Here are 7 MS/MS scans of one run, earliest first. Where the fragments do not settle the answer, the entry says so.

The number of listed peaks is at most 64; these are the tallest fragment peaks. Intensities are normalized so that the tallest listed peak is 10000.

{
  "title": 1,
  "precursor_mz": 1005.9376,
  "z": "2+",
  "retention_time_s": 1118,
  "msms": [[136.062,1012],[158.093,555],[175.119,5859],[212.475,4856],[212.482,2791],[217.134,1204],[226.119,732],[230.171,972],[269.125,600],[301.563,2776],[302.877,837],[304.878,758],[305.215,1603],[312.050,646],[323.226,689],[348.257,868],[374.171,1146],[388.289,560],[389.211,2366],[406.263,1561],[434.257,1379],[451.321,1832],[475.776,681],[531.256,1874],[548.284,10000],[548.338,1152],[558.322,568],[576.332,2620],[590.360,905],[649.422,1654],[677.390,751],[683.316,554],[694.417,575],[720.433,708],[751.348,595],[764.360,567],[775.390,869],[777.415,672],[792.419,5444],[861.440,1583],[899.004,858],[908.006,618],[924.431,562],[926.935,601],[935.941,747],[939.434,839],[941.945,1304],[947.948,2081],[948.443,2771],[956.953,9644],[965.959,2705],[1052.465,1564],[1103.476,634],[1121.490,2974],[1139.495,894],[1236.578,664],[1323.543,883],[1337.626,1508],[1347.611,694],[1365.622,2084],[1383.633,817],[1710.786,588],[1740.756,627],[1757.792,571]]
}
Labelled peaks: 175.119 [y_1 +R], 548.284 [y_4 +PFE], 764.360 [y_6 +SE], 1052.465 [y_10], 434.257 [b_1 +(+304.21)-E], 590.360 [b_2 +R], 677.390 [b_3 +S], 792.419 [b_4 +D], 158.093 [y_1-NH3], 531.256 [y_4-NH3], 1121.490 [y_11-H3PO4], 1323.543 [y_13-H3PO4], 775.390 [b_4-NH3], 861.440 [b_5-H3PO4], 1236.578 [b_10-H3PO4], 1365.622 [b_11-H3PO4], 683.316 [b_11-H3PO4 2+], 406.263 [a_1], 956.953 [parent-H3PO4 2+], 374.171 [int. EPF], 305.215 [whole tag]
Ranking:
1. (+304.21)-ERSDS(+79.97)GGSSSEPFER | 0.95
Precursor mass error: -2.3 ppm; Cleavages seen: 8 of 14

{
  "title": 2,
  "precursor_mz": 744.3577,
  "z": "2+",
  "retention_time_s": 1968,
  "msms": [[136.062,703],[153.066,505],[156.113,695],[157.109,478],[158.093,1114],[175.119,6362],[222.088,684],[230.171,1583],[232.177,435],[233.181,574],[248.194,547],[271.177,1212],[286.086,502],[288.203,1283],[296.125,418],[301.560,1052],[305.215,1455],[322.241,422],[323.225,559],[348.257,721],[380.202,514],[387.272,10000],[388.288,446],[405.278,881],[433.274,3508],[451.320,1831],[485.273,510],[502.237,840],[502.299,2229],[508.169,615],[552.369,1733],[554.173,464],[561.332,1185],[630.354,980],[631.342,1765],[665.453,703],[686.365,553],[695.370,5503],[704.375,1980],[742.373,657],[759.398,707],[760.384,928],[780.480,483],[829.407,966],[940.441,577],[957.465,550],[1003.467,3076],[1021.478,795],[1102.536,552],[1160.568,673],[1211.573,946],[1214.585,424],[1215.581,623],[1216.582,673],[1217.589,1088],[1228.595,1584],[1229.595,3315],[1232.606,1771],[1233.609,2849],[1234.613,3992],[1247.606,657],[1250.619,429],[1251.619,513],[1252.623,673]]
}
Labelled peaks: 175.119 [y_1 +R], 288.203 [y_2 +L], 387.272 [y_3 +V], 502.299 [y_4 +D], 631.342 [y_5 +E], 760.384 [y_6 +E], 433.274 [b_1 +(+304.21)-Q], 561.332 [b_2 +Q], 157.109 [y_1-H2O], 158.093 [y_1-NH3], 271.177 [y_2-NH3], 485.273 [y_4-NH3], 742.373 [y_6-H2O], 829.407 [y_7-H3PO4], 957.465 [y_8-H3PO4], 630.354 [b_3-H3PO4], 759.398 [b_4-H3PO4], 1003.467 [b_6-H3PO4], 1102.536 [b_7-H3PO4], 405.278 [a_1], 695.370 [parent-H3PO4 2+], 305.215 [whole tag]
Ranking:
1. (+304.21)-QQS(+79.97)EEDVLR | 0.99
Precursor mass error: +1.3 ppm; Cleavages seen: 8 of 8

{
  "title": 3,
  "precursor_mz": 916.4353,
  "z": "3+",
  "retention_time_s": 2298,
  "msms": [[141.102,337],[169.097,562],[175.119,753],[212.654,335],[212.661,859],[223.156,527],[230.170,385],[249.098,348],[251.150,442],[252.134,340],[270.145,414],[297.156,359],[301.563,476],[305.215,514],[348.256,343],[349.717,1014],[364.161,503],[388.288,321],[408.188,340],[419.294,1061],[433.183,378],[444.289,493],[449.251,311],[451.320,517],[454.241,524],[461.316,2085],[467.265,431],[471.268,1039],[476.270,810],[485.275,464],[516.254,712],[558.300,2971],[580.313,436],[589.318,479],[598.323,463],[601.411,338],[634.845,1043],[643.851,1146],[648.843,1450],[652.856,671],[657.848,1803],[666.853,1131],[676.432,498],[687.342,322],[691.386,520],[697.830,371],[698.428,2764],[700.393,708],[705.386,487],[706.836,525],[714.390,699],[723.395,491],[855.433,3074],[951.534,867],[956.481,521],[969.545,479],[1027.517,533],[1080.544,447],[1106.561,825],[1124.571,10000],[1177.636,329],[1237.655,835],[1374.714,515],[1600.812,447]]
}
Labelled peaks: 175.119 [y_1 +R], 471.268 [y_4 +PAQ], 558.300 [y_5 +S], 687.342 [y_6 +E], 855.433 [y_8 +PA], 956.481 [y_9 +T], 1027.517 [y_10 +A], 1124.571 [y_11 +P], 1237.655 [y_12 +L], 1374.714 [y_13 +H], 1600.812 [y_15 +PE], 461.316 [b_1 +(+304.21)-R], 454.241 [y_4-NH3], 1106.561 [y_11-H2O], 698.428 [b_4-H3PO4], 349.717 [b_4-H3PO4 2+], 706.836 [b_10-H3PO4 2+], 601.411 [a_3], 141.102 [int. PA-CO], 169.097 [int. PA], 223.156 [int. HL-CO], 251.150 [int. HL], 252.134 [int. PAT-H2O], 270.145 [int. PAT], 297.156 [int. PAQ], 364.161 [int. PEH], 305.215 [whole tag]
Ranking:
1. (+304.21)-RPAS(+79.97)PSS(+79.97)PEHLPATPAESPAQR | 0.75
2. (+304.21)-RPAS(+79.97)PS(+79.97)SPEHLPATPAESPAQR | 0.20
These differ only in where the modification sits.

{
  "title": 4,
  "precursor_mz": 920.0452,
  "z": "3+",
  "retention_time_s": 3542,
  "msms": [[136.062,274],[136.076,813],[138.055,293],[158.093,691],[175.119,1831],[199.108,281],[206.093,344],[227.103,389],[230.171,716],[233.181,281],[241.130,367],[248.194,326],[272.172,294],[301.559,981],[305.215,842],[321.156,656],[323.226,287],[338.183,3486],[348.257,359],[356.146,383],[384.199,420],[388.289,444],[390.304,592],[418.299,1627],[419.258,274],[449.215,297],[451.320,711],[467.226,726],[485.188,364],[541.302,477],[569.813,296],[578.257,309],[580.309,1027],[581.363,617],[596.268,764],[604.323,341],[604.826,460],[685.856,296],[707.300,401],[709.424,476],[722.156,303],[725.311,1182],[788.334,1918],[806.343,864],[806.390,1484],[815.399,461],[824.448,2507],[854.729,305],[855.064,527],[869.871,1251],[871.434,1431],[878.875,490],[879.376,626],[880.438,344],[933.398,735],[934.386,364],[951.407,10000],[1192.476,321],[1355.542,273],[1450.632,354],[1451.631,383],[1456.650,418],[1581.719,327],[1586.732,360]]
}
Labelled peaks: 175.119 [y_1 +R], 338.183 [y_2 +Y], 467.226 [y_3 +E], 596.268 [y_4 +E], 725.311 [y_5 +E], 951.407 [y_7 +PE], 418.299 [b_1 +(+304.21)-L], 581.363 [b_2 +Y], 709.424 [b_3 +Q], 824.448 [b_4 +D], 541.302 [b_6 2+ +TR], 569.813 [b_7 2+ +G], 158.093 [y_1-NH3], 321.156 [y_2-NH3], 449.215 [y_3-H2O], 578.257 [y_4-H2O], 707.300 [y_5-H2O], 933.398 [y_7-H2O], 934.386 [y_7-NH3], 1192.476 [y_10-H3PO4], 1355.542 [y_11-H3PO4], 604.323 [b_8-H3PO4 2+], 685.856 [b_9-H3PO4 2+], 390.304 [a_1], 199.108 [int. PE-CO], 227.103 [int. PE], 356.146 [int. PEE], 485.188 [int. PEEE], 136.076 [immonium Y], 305.215 [whole tag], 604.826 [b_8-H3PO4 2+ M+1]
Ranking:
1. (+304.21)-LYQDTRGS(+79.97)YGS(+79.97)DPEEEEYR | 0.98
Precursor mass error: -1.1 ppm; Cleavages seen: 12 of 18

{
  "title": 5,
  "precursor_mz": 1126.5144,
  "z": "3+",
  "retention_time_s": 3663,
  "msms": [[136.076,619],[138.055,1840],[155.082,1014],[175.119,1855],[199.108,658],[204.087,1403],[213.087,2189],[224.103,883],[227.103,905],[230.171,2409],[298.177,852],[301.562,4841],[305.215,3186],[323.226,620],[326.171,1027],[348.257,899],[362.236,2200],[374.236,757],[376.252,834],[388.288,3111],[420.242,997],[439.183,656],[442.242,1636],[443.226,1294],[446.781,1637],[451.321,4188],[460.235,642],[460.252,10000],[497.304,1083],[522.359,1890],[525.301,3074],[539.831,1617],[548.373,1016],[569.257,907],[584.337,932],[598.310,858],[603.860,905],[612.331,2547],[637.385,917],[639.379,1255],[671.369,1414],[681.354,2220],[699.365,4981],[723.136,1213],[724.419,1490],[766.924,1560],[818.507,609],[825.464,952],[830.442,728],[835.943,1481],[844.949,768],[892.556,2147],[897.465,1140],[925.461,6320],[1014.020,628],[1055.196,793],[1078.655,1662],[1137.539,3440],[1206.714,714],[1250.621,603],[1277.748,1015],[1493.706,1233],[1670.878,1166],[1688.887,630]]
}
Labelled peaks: 175.119 [y_1 +R], 460.252 [y_4 +PST], 892.556 [y_5 +K(+304.21)], 446.781 [y_5 2+], 1078.655 [y_7 +SV], 539.831 [y_7 2+], 1206.714 [y_8 +Q], 603.860 [y_8 2+], 1277.748 [y_9 +A], 639.379 [y_9 2+], 362.236 [b_1 +(+304.21)-G], 525.301 [b_2 +Y], 612.331 [b_3 +S], 699.365 [b_4 +S], 925.461 [b_6 +PE], 1137.539 [b_8 +PD], 1250.621 [b_9 +I], 1493.706 [b_11 +QD], 442.242 [y_4-H2O], 443.226 [y_4-NH3], 766.924 [y_12-H3PO4 2+], 681.354 [b_4-H2O], 497.304 [a_2], 584.337 [a_3], 671.369 [a_4], 897.465 [a_6], 199.108 [int. PE-CO], 213.087 [int. PD], 227.103 [int. PE], 326.171 [int. PDI], 439.183 [int. PEPD], 569.257 [int. PDIQD], 136.076 [immonium Y], 305.215 [whole tag]
Ranking:
1. (+304.21)-GYSSPEPDIQDSS(+79.97)GS(+79.97)EAQSVK(+304.21)PSTR | 0.60
2. (+304.21)-GYSSPEPDIQDS(+79.97)SGS(+79.97)EAQSVK(+304.21)PSTR | 0.25
These differ only in where the modification sits.

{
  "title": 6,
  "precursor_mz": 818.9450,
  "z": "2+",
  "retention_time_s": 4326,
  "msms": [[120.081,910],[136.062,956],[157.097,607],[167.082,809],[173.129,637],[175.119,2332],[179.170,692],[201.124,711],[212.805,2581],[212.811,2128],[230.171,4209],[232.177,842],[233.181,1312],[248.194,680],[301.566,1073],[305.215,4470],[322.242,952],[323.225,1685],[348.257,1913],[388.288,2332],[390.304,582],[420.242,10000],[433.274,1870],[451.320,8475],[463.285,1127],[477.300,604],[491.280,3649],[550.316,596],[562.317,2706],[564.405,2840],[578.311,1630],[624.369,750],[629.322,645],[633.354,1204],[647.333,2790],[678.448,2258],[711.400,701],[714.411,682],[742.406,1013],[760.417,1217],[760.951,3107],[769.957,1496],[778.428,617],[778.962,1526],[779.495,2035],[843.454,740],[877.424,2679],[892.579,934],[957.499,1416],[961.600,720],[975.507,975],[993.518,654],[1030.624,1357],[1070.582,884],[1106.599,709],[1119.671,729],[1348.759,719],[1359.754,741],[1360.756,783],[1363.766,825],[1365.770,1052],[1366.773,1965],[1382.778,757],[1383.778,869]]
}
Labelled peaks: 451.320 [y_1 +K(+304.21)], 564.405 [y_2 +L], 678.448 [y_3 +N], 779.495 [y_4 +T], 892.579 [y_5 +L], 420.242 [b_1 +(+304.21)-D], 491.280 [b_2 +A], 578.311 [b_3 +S], 961.600 [y_6-H3PO4], 1119.671 [y_8-H3PO4], 647.333 [b_4-H3PO4], 760.417 [b_5-H3PO4], 975.507 [b_7-H3PO4], 463.285 [a_2], 550.316 [a_3], 769.957 [parent-H3PO4 2+], 305.215 [whole tag]
Ranking:
1. (+304.21)-DASS(+79.97)LTNLK(+304.21) | 0.98
Precursor mass error: +1.5 ppm; Cleavages seen: 8 of 8

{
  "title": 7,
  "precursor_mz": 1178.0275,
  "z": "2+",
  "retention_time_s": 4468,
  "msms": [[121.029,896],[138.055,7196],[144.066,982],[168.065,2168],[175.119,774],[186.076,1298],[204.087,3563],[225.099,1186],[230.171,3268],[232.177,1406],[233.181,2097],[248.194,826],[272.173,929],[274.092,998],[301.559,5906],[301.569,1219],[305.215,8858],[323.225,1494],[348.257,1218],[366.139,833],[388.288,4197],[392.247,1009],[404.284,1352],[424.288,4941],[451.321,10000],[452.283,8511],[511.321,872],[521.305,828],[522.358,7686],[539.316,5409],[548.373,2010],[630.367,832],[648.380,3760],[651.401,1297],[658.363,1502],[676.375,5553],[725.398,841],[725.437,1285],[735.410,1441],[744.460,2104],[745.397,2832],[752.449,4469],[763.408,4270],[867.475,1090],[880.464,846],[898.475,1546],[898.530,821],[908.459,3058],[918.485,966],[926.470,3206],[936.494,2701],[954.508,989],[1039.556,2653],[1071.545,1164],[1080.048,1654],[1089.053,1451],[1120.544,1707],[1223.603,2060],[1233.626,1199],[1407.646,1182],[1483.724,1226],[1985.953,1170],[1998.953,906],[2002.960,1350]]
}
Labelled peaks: 451.321 [y_1 +K(+304.21)], 522.358 [y_2 +A], 651.401 [y_3 +E], 752.449 [y_4 +T], 867.475 [y_5 +D], 452.283 [b_1 +(+304.21)-F], 539.316 [b_2 +S], 676.375 [b_3 +H], 763.408 [b_4 +S], 926.470 [b_5 +Y], 1039.556 [b_6 +L], 936.494 [y_6-H3PO4], 521.305 [b_2-H2O], 658.363 [b_3-H2O], 745.397 [b_4-H2O], 908.459 [b_5-H2O], 1223.603 [b_8-H3PO4], 424.288 [a_1], 511.321 [a_2], 648.380 [a_3], 735.410 [a_4], 898.475 [a_5], 225.099 [int. SH], 305.215 [whole tag]
Ranking:
1. (+304.21)-FSHSYLS(+79.97)DS(+79.97)DTEAK(+304.21) | 0.99
Precursor mass error: +1.6 ppm; Cleavages seen: 11 of 13

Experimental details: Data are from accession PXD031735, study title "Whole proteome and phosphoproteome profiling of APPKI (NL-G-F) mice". The biological source of the sample is Mus musculus. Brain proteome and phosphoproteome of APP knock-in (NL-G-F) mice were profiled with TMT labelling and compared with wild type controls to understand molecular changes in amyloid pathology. Protein digestion was performed with trypsin. Recorded with HCD fragmentation (instrument: Q Exactive HF).